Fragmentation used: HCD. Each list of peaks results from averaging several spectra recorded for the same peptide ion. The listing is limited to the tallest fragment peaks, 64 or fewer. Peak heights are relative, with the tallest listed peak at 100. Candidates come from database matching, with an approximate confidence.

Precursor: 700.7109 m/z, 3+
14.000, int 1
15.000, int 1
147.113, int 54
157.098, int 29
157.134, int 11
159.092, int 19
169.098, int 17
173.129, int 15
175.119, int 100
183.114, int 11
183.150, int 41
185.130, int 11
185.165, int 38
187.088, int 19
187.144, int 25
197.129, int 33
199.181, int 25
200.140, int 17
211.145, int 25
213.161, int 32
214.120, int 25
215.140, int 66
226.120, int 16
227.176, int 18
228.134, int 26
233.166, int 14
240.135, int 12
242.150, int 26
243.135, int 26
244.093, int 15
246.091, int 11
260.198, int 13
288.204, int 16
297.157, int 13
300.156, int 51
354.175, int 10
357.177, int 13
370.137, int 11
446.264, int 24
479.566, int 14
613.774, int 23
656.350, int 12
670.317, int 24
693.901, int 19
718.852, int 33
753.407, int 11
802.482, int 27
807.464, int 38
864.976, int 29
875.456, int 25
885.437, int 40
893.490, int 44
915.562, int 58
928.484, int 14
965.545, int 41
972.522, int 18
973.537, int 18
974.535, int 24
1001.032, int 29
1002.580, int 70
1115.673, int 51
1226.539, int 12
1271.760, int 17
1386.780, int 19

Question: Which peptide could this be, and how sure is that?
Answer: VGGTGDGGIDGVISLDKLGLEK
Posterior probability: 99%

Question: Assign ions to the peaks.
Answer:
- 1002.580: y9
- 915.562: y8
- 147.113: y1
- 1115.673: y10
- 300.156: GLE internal
- 893.490: y18^2
- 807.464: y16^2
- 1001.032: y21^2
- 157.098: b2
- 864.976: y17^2
- 802.482: y7
- 228.134: GGI internal
- 214.120: b3
- 446.264: y4
- 1386.780: y13
- 693.901: y13^2
- 972.522: y20^2
- 1271.760: y12
- 297.157: b4-H2O
- 354.175: b5-H2O

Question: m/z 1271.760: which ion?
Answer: Ion y12 is the peak at m/z 1271.760: the last 12 residues (GVISLDKLGLEK), charge 1+.

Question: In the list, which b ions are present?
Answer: b2 and b3.

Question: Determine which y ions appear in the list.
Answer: y1, y4, y7, y8, y9, y10, y12, y13, y16, y17, y18, y20 and y21.

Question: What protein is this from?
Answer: Type IV methyl-directed restriction enzyme EcoKMrr (mrr, P24202), residues 194 to 215.